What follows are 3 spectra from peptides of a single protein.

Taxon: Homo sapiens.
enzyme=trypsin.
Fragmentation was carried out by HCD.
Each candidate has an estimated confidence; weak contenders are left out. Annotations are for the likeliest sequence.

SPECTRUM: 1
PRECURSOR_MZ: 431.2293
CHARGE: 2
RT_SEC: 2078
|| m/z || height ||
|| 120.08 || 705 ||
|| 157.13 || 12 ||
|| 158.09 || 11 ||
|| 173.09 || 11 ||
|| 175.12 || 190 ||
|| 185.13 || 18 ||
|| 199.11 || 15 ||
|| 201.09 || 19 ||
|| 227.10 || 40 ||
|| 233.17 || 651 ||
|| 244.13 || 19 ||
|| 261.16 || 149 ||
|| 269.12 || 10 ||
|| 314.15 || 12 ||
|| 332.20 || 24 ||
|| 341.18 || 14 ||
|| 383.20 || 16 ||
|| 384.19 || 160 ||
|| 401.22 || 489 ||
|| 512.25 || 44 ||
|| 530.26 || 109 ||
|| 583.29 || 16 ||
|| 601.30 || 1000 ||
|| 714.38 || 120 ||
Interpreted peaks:
mz,ion
175.12,y1 +R
401.22,y3 +PE
530.26,y4 +E
601.30,y5 +A
714.38,y6 +L
261.16,b2 +FL
332.20,b3 +A
158.09,y1-NH3
383.20,y3-H2O
384.19,y3-NH3
512.25,y4-H2O
583.29,y5-H2O
233.17,a2
157.13,int. LA-CO
173.09,int. AE-CO
185.13,int. LA
199.11,int. EP-CO
201.09,int. AE
227.10,int. EP
120.08,imm. F
Assignment: FLAEPER (confidence 99%)

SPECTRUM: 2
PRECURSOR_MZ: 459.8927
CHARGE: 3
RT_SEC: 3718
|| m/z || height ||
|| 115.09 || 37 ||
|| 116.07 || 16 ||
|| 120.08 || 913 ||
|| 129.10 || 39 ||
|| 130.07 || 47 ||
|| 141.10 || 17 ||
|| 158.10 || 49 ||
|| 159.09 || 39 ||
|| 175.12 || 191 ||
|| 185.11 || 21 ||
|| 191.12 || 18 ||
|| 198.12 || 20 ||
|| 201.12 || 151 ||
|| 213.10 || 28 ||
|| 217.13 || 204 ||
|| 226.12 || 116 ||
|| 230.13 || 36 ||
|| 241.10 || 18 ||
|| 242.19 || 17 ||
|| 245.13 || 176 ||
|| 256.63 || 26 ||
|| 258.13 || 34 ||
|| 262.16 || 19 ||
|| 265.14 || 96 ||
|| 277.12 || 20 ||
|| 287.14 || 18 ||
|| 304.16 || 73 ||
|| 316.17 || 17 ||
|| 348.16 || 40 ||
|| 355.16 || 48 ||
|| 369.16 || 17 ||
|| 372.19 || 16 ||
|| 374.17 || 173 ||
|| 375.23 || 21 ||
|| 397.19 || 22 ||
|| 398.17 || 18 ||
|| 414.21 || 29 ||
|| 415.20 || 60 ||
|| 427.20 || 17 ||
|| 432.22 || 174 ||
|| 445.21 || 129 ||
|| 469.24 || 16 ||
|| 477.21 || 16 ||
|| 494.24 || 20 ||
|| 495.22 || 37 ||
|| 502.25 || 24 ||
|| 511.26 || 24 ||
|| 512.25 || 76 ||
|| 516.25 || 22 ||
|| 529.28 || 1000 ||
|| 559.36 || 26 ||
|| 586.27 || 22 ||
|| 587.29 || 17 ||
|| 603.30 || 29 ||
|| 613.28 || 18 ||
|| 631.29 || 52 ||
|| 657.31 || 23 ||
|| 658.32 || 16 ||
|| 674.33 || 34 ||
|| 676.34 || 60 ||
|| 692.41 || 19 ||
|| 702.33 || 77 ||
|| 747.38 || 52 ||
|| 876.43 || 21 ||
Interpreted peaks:
mz,ion
175.12,y1 +R
304.16,y2 +E
432.22,y3 +Q
529.28,y4 +P
265.14,y4²⁺
676.34,y5 +F
747.38,y6 +A
876.43,y7 +E
512.25,y8²⁺ +F
258.13,b2 +WA
502.25,b4 +PF
631.29,b5 +E
702.33,b6 +A
158.10,y1-NH3
287.14,y2-NH3
414.21,y3-H2O
415.20,y3-NH3
511.26,y4-H2O
256.63,y4-NH3²⁺
587.29,y10-H2O²⁺
613.28,b5-H2O
230.13,a2
603.30,a5
674.33,a6
198.12,int. PQ-CO
217.13,int. PF-CO
226.12,int. PQ
245.13,int. PF
277.12,int. FE
316.17,int. APF
348.16,int. FEA
355.16,int. PQE
374.17,int. PFE
445.21,int. APFE
495.22,int. FEAF
120.08,imm. F
159.09,imm. W
Assignment: WAPFEAFPQER (confidence 99%)

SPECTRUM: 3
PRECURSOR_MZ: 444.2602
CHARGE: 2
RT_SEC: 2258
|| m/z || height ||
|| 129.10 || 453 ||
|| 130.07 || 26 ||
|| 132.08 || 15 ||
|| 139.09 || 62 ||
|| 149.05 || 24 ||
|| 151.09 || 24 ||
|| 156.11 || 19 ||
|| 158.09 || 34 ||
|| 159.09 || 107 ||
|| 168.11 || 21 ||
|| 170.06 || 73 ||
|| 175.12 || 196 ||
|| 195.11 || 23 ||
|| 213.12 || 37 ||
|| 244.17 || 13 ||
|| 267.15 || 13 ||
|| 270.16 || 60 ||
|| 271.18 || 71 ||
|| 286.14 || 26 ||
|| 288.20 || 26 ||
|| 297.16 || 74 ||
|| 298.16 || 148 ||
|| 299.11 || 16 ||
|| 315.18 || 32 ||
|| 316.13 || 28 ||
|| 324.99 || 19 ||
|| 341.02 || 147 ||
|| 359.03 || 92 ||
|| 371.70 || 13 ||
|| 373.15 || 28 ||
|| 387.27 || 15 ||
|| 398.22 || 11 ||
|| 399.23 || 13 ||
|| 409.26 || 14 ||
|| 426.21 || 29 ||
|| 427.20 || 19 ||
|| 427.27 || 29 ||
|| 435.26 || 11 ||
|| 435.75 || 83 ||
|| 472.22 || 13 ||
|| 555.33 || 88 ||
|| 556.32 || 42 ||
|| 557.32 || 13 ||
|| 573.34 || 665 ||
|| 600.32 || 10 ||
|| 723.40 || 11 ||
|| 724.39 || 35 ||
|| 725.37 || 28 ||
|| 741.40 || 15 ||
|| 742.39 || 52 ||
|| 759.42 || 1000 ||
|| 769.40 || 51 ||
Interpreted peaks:
mz,ion
175.12,y1 +R
288.20,y2 +L
387.27,y3 +V
573.34,y5 +EG
759.42,y6 +W
315.18,b2 +KW
600.32,b5 +EGV
158.09,y1-NH3
271.18,y2-NH3
427.27,y4-NH3
555.33,y5-H2O
741.40,y6-H2O
742.39,y6-NH3
371.70,y6-NH3²⁺
298.16,b2-NH3
426.21,b3-H2O
427.20,b3-NH3
435.26,p-H2O²⁺
435.75,p-NH3²⁺
286.14,int. EGV
316.13,int. WE
373.15,int. WEG
399.23,int. EGVL
472.22,int. WEGV
159.09,imm. W
Assignment: KWEGVLR (confidence 99%)

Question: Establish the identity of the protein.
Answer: Kelch-like protein 40 (KLHL40, Q2TBA0).

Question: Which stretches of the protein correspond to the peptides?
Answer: FLAEPER (62-68), WAPFEAFPQER (537-547), KWEGVLR (592-598).

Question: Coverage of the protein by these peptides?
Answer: They cover 25 of 621 residues (4%).